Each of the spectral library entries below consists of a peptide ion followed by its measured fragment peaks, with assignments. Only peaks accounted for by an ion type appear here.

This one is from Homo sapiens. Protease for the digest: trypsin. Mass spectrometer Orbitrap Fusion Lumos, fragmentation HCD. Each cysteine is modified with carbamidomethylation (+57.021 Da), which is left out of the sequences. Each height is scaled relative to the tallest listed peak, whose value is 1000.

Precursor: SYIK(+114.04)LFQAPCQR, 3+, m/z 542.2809
136.076;124 imm Y,
175.119;57 y1,
223.107;728 a2,
251.103;224 b2,
280.634;307 y4++,
328.233;65 internal IK(+114.04)-CO,
356.229;122 internal IK(+114.04),
463.212;105 y3,
560.263;1000 y4,
631.303;450 y5,
687.872;72 y10++,
759.358;243 y6,
906.428;194 y7,
1019.508;192 y8
Conf.: 0.99